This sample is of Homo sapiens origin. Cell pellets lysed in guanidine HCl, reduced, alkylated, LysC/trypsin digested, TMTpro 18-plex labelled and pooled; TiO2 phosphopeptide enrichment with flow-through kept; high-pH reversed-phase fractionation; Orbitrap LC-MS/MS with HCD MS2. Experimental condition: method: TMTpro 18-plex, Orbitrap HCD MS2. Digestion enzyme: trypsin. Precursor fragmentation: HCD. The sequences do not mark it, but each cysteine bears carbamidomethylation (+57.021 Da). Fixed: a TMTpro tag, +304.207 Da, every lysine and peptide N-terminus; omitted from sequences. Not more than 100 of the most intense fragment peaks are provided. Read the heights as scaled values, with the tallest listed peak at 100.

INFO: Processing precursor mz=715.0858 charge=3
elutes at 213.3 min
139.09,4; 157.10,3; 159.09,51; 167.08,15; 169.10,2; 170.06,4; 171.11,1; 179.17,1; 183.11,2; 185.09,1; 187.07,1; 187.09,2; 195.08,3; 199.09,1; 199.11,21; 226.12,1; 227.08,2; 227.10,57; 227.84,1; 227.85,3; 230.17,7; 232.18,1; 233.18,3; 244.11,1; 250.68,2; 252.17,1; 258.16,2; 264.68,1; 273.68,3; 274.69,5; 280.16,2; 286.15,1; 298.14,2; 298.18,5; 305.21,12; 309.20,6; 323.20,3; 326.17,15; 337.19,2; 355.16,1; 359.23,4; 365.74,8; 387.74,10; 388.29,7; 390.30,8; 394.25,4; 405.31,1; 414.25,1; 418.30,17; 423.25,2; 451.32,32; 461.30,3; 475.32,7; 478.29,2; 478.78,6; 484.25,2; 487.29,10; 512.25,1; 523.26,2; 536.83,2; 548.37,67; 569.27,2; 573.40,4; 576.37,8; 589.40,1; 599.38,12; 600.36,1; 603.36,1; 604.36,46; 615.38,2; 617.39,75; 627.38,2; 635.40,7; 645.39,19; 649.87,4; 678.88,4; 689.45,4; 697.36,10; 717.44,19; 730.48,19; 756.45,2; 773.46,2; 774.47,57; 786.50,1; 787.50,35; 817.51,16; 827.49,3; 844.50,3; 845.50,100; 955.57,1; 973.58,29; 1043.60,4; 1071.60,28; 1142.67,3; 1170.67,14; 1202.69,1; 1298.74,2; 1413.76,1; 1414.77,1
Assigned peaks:
y1: 451.32
y2: 548.37
y2 2+: 274.69
y3: 617.39
y3 2+: 309.20
y4: 730.48
y4 2+: 365.74
y5: 787.50
y5 2+: 394.25
y6: 973.58
y6 2+: 487.29
y7 2+: 536.83
y9: 1298.74
y9 2+: 649.87
b1: 418.30
b2: 475.32
b3: 604.36
b4: 717.44
b5: 774.47
b6: 845.50
b8: 1071.60
b9: 1170.67
b11: 1413.76
y3-H2O: 599.38
y3-NH3: 600.36
y6-H2O: 955.57
y6-H2O 2+: 478.29
y6-NH3 2+: 478.78
b5-H2O: 756.45
b6-H2O: 827.49
a1: 390.30
a3: 576.37
a4: 689.45
a6: 817.51
a8: 1043.60
a9: 1142.67
S(-h2o)P-CO internal: 139.09
S(-h2o)P internal: 167.08
AP internal: 169.10
LG internal: 171.11
LS(-h2o) internal: 183.11
GE internal: 187.07
PE-CO internal: 199.11
GAP internal: 226.12
PE internal: 227.10
WG internal: 244.11
VW-CO internal: 258.16
LS(-h2o)P internal: 280.16
VW internal: 286.15
APE internal: 298.14
PEV internal: 326.17
GLS(-h2o)P internal: 337.19
GAPE internal: 355.16
PEVW internal: 512.25
PEVWG internal: 569.27
W immonium: 159.09
cleaved tag: 305.21
b11 M+1: 1414.77
Best hit: IGELGAPEVWGLS(-h2o)PK (90%)
Modifications: dehydration on S13
Chemical formula: C88[13C]14H161N19[15N]4O26
Precursor mass error: +1.0 ppm
Protein: NF-kappa-B-activating protein (NKAP, Q8N5F7)
Neutral mass: 2142.236 Da
Residues whose order the peaks leave open: P7-E8